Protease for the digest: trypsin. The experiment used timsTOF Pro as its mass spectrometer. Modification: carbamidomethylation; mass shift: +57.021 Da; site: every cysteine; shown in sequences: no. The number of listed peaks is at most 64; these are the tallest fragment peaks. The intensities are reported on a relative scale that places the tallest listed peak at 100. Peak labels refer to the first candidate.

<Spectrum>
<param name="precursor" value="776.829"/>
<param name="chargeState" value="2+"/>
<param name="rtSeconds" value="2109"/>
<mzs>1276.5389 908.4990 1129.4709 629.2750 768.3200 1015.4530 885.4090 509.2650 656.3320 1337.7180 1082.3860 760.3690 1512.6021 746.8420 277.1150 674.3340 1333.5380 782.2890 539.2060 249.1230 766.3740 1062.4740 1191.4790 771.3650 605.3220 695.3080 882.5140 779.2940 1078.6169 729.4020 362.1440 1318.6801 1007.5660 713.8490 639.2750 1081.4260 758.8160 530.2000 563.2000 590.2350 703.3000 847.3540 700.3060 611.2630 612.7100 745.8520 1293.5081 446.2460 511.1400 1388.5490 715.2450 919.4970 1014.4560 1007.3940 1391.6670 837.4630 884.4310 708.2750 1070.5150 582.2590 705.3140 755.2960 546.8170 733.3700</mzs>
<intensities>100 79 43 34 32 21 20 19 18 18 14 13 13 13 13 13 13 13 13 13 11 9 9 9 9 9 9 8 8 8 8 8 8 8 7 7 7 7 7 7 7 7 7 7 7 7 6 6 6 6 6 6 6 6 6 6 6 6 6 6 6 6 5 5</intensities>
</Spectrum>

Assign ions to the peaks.
a2 249.1230
b2 277.1150
y4 509.2650
b4 539.2060
y5 656.3320
y11++ 703.3000
parent-NH3++ 768.3200
y6 771.3650
b6 782.2890
y7 885.4090
y8 1014.4560
y9 1129.4709
b9 1191.4790
y10 1276.5389
b11-H2O 1388.5490

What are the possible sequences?
FEFDENDFFTNK
Estimated confidence: almost certain

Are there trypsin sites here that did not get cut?
No missed sites.